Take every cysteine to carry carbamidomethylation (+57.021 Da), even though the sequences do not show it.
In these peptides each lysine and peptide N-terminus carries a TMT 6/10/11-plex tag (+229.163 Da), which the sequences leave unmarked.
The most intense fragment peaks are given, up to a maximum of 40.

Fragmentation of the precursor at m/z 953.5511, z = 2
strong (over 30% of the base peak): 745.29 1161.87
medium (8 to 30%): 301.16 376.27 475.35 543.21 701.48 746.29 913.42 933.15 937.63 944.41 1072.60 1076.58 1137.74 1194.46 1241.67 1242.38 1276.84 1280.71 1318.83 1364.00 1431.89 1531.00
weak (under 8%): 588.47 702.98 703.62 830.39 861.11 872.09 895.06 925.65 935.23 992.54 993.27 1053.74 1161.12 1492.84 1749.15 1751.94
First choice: ALESDPAYELLVK - 0.99
Modified residues: only the fixed ones; Chemical formula: C82[13C]8H146N16[15N]2O26; Share of listed intensity explained: 67%; Protein: ceramide glucosyltransferase (PAPYR_7177, A0ABQ8UHK1); Position in protein: 82-94; Precursor neutral mass: 1905.088 Da; Order not shown by the fragments: P6-A7
Annotated peaks:
| m/z | ion |
|---|---|
| 1161.87 | y8 |
| 745.29 | b5 |
| 376.27 | y1 |
| 543.21 | b3 |
| 1364.00 | y10 |
| 701.48 | y4 |
| 746.29 | b5 isotope |
| 913.42 | b7 |
| 475.35 | y2 |
| 1318.83 | b10 |
| 1076.58 | b8 |
| 944.41 | parent-18^2 |
| 1531.00 | b12 |
| 1431.89 | b11 |
| 1276.84 | y9 |
| 301.16 | b1 |
| 830.39 | y5 |
| 588.47 | y3 |
| 1492.84 | y11 |

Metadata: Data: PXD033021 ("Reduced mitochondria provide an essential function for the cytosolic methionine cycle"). Taxonomy: Paratrimastix pyriformis. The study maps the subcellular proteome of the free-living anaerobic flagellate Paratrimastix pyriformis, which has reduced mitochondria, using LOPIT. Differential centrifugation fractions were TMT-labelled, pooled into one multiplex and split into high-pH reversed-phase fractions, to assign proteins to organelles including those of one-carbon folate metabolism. Sample details: material: cells; tmt channels: differential centrifugation subcellular fractions (LOPIT). The protease used was trypsin. Instrument and fragmentation method: Orbitrap Fusion, CID. Fragment masses are of low resolution, good to about 0.5 m/z.